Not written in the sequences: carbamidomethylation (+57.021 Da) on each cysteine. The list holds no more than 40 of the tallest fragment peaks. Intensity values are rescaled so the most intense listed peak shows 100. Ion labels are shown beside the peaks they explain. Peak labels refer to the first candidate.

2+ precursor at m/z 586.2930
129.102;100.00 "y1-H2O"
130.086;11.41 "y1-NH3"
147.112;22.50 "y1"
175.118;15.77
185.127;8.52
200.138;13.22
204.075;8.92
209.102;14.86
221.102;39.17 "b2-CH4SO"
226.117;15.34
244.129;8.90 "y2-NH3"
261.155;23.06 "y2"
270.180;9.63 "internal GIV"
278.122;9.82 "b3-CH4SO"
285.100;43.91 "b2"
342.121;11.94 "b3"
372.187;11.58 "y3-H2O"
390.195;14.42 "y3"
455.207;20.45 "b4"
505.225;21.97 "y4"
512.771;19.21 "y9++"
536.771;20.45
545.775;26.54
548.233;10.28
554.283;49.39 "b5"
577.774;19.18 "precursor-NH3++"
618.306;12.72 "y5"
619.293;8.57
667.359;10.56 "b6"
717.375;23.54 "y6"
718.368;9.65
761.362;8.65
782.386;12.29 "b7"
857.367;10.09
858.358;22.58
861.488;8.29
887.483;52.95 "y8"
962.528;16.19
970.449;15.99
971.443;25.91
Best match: M[Oxidation]HGIVIDENK
Confidence in the match: secure, 99%
Modifications: oxidation on M1 | Chemical formula: C49H82N14O17S | Mass error: +1.0 ppm | Share of listed intensity explained: 68% | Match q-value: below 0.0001 | Protein match: C2H2-type domain-containing protein (die-1, A0A131MCL4) | Protein positions: 336-345 | Protein's organism: Caenorhabditis elegans | Neutral mass: 1170.571 Da | Residues whose order the peaks leave open: none

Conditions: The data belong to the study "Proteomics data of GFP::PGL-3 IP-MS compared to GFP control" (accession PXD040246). Biological source: Caenorhabditis elegans. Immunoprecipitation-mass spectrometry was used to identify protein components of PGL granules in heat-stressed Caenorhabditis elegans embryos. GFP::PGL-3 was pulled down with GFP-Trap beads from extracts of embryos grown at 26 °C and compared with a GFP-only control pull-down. Recorded for this sample: material: embryos; treatment: heat stress (26 °C); extract: GFP-Trap immunoprecipitation. Proteins were subjected to digestion with trypsin. Instrument: Orbitrap Exploris 480; fragmentation: HCD.